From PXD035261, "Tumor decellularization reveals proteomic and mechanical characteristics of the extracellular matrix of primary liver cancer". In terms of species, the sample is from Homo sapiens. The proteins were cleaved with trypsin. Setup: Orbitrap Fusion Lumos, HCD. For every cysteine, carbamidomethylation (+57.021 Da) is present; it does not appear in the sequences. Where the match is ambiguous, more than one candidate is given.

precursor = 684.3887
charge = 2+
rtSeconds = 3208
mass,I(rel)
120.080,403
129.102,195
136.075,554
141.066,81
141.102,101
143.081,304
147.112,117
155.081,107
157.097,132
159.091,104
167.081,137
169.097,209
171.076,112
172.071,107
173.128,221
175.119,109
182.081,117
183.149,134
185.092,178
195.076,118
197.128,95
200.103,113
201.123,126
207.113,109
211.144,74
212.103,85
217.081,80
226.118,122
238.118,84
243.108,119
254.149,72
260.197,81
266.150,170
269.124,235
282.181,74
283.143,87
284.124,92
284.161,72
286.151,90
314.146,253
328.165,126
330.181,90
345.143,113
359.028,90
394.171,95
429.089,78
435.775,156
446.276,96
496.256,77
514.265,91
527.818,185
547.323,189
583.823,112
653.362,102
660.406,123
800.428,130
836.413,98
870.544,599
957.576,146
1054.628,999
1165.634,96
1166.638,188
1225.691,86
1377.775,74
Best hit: AAGNPSPILTWLK (confident, 99%)
PTMs: none
Formula: C64H102N16O17
Calculated mass: 1366.7609 Da
Share of listed intensity explained: 43%
Bond coverage: 10 of 12
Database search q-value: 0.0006
From protein: Hemicentin-1 (HMCN1, Q96RW7)
Residues: 1665-1677
Organism: Homo sapiens
Measured neutral mass: 1366.763 Da
Stretches of unproven order: P7-I8
Assigned peaks: 129.102 is y1-H2O, 143.081 is b2, 147.112 is y1, 159.091 is Imm-W, 200.103 is b3, 243.108 is internal AGN, 260.197 is y2, 269.124 is internal GNP, 286.151 is a4, 314.146 is b4, 394.171 is b5-NH3, 435.775 is y7²⁺, 446.276 is y3, 527.818 is y9²⁺, 547.323 is y4, 660.406 is y5, 870.544 is y7, 957.576 is y8, 1054.628 is y9, 1225.691 is y11